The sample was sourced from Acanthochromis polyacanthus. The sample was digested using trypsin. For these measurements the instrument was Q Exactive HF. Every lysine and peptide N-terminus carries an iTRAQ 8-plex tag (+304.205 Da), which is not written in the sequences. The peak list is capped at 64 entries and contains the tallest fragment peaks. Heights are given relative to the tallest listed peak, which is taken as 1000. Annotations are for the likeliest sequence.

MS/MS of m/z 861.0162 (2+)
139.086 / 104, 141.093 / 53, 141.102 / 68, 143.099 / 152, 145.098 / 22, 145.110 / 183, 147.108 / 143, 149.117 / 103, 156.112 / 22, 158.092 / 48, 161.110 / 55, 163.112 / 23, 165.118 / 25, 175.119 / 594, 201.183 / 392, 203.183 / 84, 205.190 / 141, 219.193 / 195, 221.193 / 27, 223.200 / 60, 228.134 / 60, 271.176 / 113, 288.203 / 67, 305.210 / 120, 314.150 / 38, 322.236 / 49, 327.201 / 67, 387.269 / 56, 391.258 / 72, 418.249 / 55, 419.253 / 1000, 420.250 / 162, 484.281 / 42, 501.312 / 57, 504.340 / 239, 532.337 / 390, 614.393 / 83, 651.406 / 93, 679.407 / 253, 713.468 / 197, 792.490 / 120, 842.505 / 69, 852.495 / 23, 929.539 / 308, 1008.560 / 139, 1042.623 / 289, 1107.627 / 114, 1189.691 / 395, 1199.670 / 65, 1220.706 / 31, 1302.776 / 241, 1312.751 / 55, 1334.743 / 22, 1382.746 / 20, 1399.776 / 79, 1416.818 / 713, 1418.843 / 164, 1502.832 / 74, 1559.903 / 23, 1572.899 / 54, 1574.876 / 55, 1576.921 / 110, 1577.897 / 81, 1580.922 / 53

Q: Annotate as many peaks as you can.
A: 175.12 [y1 +R], 288.20 [y2 +I], 387.27 [y3 +V], 501.31 [y4 +N], 614.39 [y5 +L], 713.47 [y6 +V], 842.51 [y7 +E], 929.54 [y8 +S], 1042.62 [y9 +L], 1189.69 [y10 +F], 1302.78 [y11 +L], 419.25 [b1 +N], 532.34 [b2 +L], 679.41 [b3 +F], 792.49 [b4 +L], 1008.56 [b6 +SE], 1107.63 [b7 +V], 1220.71 [b8 +L], 1334.74 [b9 +N], 158.09 [y1-NH3], 271.18 [y2-NH3], 484.28 [y4-NH3], 1416.82 [b10-NH3], 391.26 [a1], 504.34 [a2], 651.41 [a3], 852.50 [p-NH3²⁺], 228.13 [internal LN], 327.20 [internal VLN], 305.21 [tag ion]

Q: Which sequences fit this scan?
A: NLFLSEVLNVIR, 99%